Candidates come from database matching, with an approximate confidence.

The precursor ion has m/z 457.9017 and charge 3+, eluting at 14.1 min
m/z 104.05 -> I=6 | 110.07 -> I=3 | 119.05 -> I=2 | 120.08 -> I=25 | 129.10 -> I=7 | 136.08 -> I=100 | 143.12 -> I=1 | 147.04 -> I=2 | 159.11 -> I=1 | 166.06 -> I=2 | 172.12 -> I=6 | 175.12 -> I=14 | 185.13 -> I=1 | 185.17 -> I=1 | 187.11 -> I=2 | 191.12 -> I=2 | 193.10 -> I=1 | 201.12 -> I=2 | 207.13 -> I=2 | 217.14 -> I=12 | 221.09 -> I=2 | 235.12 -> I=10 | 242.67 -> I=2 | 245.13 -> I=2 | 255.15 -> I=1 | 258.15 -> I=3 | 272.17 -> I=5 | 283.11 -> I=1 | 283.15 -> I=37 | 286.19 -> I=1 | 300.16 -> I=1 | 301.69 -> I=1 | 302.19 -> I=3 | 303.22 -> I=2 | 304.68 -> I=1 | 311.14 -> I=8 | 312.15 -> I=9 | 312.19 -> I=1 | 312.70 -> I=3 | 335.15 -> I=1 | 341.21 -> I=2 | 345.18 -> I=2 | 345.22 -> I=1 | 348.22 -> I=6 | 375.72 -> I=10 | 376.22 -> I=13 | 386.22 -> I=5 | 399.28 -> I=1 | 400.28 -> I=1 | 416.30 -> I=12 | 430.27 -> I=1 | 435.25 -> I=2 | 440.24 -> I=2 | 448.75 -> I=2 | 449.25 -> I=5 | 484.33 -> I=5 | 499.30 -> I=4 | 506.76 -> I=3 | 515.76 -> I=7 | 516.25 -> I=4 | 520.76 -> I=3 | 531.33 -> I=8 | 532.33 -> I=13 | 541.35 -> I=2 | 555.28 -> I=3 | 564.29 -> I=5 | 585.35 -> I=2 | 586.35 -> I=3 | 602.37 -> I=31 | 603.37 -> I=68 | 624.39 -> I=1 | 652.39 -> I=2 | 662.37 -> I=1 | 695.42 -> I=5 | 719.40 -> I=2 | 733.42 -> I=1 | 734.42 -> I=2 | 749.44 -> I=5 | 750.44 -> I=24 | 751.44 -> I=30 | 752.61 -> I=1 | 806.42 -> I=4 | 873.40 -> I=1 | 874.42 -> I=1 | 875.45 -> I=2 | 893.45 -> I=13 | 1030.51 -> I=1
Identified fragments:
- y1, 175.12
- y3, 386.22
- y4, 499.30
- y5, 662.37
- y7, 806.42
- y8, 893.45
- y9, 1030.51
- y9²⁺, 515.76
- y10²⁺, 564.29
- b2, 245.13
- b8, 873.40
- y2-NH3, 255.15
- y9-H2O²⁺, 506.76
- y10-H2O²⁺, 555.28
- a2, 217.14
- immonium M, 104.05
- immonium H, 110.07
- immonium Y, 136.08
Interpretation: MLPHSSGYINPR
Est. probability: 99%
Next best: none
Monoisotopic mass: 1370.6765 Da | Share of listed intensity explained: 31% | Backbone bonds with an ion: 8 of 11 | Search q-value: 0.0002 | From protein: asparagine synthase (glutamine-hydrolyzing) (asnB, A0A4P6HH42) | Location: 406-417 | Order not shown by the fragments: M1-L2, S6-G7, N10-P11
Probable co-eluting peptide: YFADLKR, charge 2, m/z 456.75; its peaks: y2 303.22, b2 311.14, y3 416.30, y4 531.33, y5 602.37, y6 749.44

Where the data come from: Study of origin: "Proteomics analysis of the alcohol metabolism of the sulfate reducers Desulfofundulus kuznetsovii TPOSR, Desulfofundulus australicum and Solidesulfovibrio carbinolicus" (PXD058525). Sample conditions: material: cells; genotype: wild type; treatment: electron donor: ethanol; dose: 20 mM; medium: sulfate basal medium with cobalt and vitamin B12; time: mid-exponential phase. Peptides were produced with trypsin as the protease. Instrument: Orbitrap Exploris 480; fragmentation: HCD.